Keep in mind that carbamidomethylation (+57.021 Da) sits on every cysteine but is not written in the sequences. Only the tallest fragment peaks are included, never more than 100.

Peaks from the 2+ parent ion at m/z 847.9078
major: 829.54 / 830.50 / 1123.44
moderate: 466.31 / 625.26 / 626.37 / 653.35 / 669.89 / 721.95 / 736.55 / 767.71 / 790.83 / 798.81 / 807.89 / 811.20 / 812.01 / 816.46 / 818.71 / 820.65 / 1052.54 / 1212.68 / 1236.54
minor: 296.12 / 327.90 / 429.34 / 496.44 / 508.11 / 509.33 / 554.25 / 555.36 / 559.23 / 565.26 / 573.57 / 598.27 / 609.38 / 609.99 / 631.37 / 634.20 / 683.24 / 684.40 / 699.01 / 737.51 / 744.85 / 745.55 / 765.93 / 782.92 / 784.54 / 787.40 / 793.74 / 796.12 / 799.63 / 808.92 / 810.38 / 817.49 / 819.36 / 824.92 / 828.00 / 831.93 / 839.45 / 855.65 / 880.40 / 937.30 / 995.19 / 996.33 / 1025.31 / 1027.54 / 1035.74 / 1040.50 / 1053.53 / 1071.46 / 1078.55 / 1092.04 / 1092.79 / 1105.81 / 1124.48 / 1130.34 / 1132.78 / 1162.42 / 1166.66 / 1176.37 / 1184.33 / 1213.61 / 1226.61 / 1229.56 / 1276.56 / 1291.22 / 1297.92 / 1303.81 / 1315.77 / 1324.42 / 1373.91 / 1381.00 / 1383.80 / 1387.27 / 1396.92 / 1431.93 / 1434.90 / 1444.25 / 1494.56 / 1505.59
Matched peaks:
mz,ion
466.31,y(4)
565.26,y(5)
880.40,y(8)
1052.54,y(10)
1123.44,y(11)
1236.54,y(12)
1494.56,y(15)
1130.34,b(12)
1229.56,b(13)
554.25,b(6)-H2O
555.36,b(6)-NH3
625.26,b(7)-H2O
683.24,b(8)-NH3
1212.68,b(13)-NH3
787.40,a(9)
1053.53,y(10)+i
1124.48,y(11)+i
1213.61,b(13)-NH3+i
Sequences that fit:
#1 VTGNSLAGDNNSVGYAR, 99%
Elemental formula: C69H111N23O27
Monoisotopic mass: 1693.8020 Da
Share of listed intensity explained: 20%
Bond coverage: 7 of 16
Organism: Ceratopteris richardii
Stretches of unproven order: V1-T2, G3-S5, G8-D9, N10-S12, G14-R17

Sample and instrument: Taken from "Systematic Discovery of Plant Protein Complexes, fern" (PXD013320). This one is from Ceratopteris richardii. Conditions of this sample: run type: fraction series; material: frond extract; extract: native extract, size exclusion chromatography. The enzyme used for digestion was trypsin. Instrument of acquisition: Orbitrap Fusion. Fragment masses are of low resolution, good to about 0.5 m/z.